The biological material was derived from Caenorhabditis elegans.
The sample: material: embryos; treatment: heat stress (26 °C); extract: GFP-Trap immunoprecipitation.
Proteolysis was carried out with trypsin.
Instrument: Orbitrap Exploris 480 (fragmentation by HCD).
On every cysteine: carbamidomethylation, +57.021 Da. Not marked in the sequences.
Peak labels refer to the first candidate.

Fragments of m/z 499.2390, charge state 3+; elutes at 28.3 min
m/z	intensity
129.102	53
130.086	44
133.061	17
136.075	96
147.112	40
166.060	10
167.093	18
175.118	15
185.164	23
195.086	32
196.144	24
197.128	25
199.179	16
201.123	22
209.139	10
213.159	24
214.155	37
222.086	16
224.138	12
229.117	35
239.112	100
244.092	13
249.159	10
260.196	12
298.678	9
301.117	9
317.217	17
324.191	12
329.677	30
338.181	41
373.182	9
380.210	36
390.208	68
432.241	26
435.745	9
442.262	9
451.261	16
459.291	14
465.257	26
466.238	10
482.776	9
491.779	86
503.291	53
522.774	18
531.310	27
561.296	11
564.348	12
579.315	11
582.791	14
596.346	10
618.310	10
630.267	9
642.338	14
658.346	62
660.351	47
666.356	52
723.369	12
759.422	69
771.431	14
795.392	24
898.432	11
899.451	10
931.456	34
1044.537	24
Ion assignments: 175.118 is y1, 390.208 is y3, 503.291 is y4, 666.356 is y5, 795.392 is y6, 244.092 is b2, 301.117 is b3, 630.267 is b6, 373.182 is y3-NH3, 136.075 is immonium Y
Match: DQGVETAEYISQR - 0.99
Mods: none | Chemical formula: C62H98N18O25 | Theoretical neutral mass: 1494.6951 Da | Bonds covered: 8 of 12 | Source protein: FHA domain-containing protein (edc-4, A0A8S4QCB9) | Taxon: Caenorhabditis elegans | Observed mass: 1494.695 Da